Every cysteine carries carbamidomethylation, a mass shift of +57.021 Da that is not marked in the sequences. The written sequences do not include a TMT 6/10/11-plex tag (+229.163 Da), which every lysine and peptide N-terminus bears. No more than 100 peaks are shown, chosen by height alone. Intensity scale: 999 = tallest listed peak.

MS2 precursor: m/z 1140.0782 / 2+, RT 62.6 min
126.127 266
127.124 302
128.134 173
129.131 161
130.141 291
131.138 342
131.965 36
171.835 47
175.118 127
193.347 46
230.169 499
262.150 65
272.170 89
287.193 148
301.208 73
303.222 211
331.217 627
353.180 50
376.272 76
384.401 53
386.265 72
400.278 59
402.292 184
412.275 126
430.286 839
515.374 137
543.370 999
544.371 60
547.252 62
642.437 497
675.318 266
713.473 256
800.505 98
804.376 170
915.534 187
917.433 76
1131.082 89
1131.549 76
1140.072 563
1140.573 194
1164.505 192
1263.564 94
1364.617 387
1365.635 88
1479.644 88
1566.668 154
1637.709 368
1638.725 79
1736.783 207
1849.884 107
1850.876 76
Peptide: TVLVASDTVSCLEQGNNSR
Est. probability: 99%
Elemental formula: C90[13C]4H160N27[15N]O35S | Calculated monoisotopic mass: 2278.1426 Da | From protein: Chromosome-associated kinesin KIF4 (Kif4, P33174) | Residues: 181-199 | Taxon: Mus musculus | Neutral mass: 2278.142 Da
Peak annotations: 543.370 b_3, 430.286 b_2, 331.217 b_1, 1140.072 prec++, 230.169 cleaved tag, 642.437 b_4, 1364.617 y_12, 1637.709 y_15, 131.138 tag reporter, 127.124 tag reporter, 130.141 tag reporter, 126.127 tag reporter, 675.318 y_6, 713.473 b_5, 303.222 a_1, 1736.783 y_16, 1140.573 prec++ iso1, 1164.505 y_10, 915.534 b_7, 402.292 a_2, 128.134 tag reporter, 129.131 tag reporter, 1566.668 y_14, 515.374 a_3, 175.118 y_1, 412.275 b_2-H2O, 800.505 b_6, 1263.564 y_11, 1131.082 prec-H2O++, 1479.644 y_13, 1638.725 y_15 iso1, 917.433 y_8, 262.150 y_2, 547.252 y_5, 544.371 b_3 iso1

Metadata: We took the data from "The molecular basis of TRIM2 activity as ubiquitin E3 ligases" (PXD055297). The study's record names Homo sapiens and Mus musculus. Experimental condition: method: TMT isobaric labelling, high pH reversed-phase fractionation, nanoLC-MS/MS DDA; fraction: fraction 10. Digested with trypsin. The peptide ions were fragmented by HCD.